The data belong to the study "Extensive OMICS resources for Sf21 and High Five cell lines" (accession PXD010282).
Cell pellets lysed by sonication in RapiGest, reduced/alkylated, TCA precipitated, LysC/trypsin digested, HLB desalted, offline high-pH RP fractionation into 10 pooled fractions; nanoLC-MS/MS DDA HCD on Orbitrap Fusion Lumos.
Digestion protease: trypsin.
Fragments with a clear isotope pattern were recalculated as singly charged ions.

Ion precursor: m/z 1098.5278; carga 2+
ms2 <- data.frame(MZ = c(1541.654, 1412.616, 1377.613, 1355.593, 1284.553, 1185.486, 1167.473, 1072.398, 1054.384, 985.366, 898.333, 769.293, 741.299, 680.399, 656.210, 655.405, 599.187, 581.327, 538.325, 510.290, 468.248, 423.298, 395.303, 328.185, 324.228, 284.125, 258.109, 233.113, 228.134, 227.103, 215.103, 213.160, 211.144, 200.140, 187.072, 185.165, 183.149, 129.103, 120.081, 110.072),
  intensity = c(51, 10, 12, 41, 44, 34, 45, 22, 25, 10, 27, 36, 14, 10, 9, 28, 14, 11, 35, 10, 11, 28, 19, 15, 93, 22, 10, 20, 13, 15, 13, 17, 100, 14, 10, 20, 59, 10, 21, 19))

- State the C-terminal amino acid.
  Valine (V)

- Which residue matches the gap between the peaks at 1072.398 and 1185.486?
  The gap amounts to 113.088; the matching residue is leucine or isoleucine (L/I) at residue mass 113.084.

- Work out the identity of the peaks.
  233.113 is y2; 655.405 is y6; 187.072 is b2; 599.187 is b5; 656.210 is b6; 769.293 is b7; 898.333 is b8; 985.366 is b9; 1072.398 is b10; 1185.486 is b11; 1284.553 is b12; 1355.593 is b13; 1412.616 is b14; 1541.654 is b15; 215.103 is y2-H2O; 1054.384 is b10-H2O; 1167.473 is b11-H2O; 741.299 is a7; 183.149 is internal PL-CO; 185.165 is internal IV-CO; 211.144 is internal PL; 213.160 is internal IV; 227.103 is internal EP; 228.134 is internal VAG; 258.109 is internal AGE; 284.125 is internal GEP; 324.228 is internal PLL; 328.185 is internal LVD; 423.298 is internal PLLV; 538.325 is internal PLLVD; 110.072 is H immonium

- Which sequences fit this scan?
  GEDHC(+57.02)GIESSIVAGEPLLVDV, probability 0.99

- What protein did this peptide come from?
  Cathepsin B-like (LOC118264335, A0A9R0CXK9, Spodoptera frugiperda), residues 321 to 341 (other genes whose proteins hold it: 2).

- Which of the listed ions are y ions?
  y2 and y6.

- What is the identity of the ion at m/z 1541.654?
  At m/z 1541.654: b15, corresponding to the first 15 residues (GEDHCGIESSIVAGE), charge 1+.